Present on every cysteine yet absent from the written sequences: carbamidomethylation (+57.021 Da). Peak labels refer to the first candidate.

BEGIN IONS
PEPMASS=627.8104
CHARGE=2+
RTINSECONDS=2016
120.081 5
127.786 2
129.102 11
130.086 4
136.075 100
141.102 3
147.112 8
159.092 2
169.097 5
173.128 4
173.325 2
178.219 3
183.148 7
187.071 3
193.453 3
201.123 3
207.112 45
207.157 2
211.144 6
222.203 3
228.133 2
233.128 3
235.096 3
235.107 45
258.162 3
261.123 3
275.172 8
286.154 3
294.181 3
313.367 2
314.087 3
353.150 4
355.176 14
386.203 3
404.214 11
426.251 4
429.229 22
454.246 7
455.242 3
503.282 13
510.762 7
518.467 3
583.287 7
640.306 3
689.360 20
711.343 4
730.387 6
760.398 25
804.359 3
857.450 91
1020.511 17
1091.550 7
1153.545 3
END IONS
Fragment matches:
129.102 y1-H2O
130.086 y1-NH3
136.075 immonium Y
141.102 internal PA-CO
147.112 y1
159.092 immonium W
169.097 internal PA
187.071 internal EG
201.123 y2-NH3
207.112 a2
233.128 internal YP-CO
235.107 b2
261.123 internal YP
275.172 y3
286.154 internal WV
355.176 internal PAW
386.203 y4-H2O
404.214 y4
429.229 y8++
454.246 internal PAWV
503.282 y5
510.762 y9++
583.287 internal PAWVE
640.306 internal PAWVEG
689.360 y6
760.398 y7
857.450 y8
1020.511 y9
1091.550 y10
Shortlist:
1. YAYPAWVEGAK [99%]
Calculated monoisotopic mass: 1253.6081 Da; Precursor mass error: -1.5 ppm; Share of listed intensity explained: 86%; Backbone bonds with an ion: 9 of 10; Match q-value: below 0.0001; Protein match: Dipeptidyl-peptidase (Fjoh_0416, A5FMW8); Residues: 287-297; Organism: Flavobacterium johnsoniae; Measured neutral mass: 1253.606 Da; Order not shown by the fragments: G9-A10

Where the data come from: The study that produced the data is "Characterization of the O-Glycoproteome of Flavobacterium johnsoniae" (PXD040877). The sample derives from Flavobacterium johnsoniae UW101. Experimental condition: strain: UW101; extract: SDS-PAGE gel bands, trypsin digest. The protein sample was treated with trypsin for digestion. The mass spectrometer used for acquisition was Orbitrap Fusion Lumos.